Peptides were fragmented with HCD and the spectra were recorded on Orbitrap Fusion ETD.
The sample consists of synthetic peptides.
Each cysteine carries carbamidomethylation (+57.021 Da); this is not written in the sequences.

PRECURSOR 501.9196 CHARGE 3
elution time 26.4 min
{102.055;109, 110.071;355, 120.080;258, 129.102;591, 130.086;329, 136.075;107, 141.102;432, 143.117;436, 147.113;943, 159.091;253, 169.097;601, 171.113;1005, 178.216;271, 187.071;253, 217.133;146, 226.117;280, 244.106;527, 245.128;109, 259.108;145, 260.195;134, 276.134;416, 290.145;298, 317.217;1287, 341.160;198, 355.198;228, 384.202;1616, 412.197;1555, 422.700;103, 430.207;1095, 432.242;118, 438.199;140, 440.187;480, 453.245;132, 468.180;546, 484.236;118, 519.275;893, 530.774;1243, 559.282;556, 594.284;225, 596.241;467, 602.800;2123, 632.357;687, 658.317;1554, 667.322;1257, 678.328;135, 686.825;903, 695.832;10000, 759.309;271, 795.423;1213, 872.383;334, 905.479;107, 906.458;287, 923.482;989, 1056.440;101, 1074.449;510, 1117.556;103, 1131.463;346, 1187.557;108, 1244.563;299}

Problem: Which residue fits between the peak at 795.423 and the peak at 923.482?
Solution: Observed difference: 128.059. Matching residue: glutamine (Q). Residue mass: 128.059.

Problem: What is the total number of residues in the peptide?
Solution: 14 residues long.

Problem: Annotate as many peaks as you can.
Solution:
  102.055 Imm-E
  110.071 Imm-H
  129.102 y1-H2O
  130.086 y1-NH3
  136.075 Imm-Y
  143.117 a2
  147.113 y1
  171.113 b2
  187.071 int. GE
  260.195 y2
  317.217 y3
  432.242 y4
  453.245 y8-H2O(2+)
  484.236 b9-H2O(2+)
  519.275 y5
  530.774 y9(2+)
  559.282 y10(2+)
  602.800 y11(2+)
  632.357 y6
  658.317 y12-H2O(2+)
  667.322 y12(2+)
  686.825 y13-H2O(2+)
  695.832 y13(2+)
  795.423 y7
  872.383 b8
  905.479 y8-H2O
  906.458 y8-NH3
  923.482 y8
  1117.556 y10
  1244.563 b12

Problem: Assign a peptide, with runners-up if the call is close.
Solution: LGESGHQYLSDGLK
Estimated confidence: 0.99

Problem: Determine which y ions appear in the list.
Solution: y1, y2, y3, y4, y5, y6, y7, y8, y9, y10, y11, y12 and y13.

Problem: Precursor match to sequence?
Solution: m/z calculated: 501.9195. Resulting error: +0.3 ppm.

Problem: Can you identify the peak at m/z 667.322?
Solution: The peak at m/z 667.322 is the ion y12(2+), which here means the last 12 residues (ESGHQYLSDGLK), charge 2+.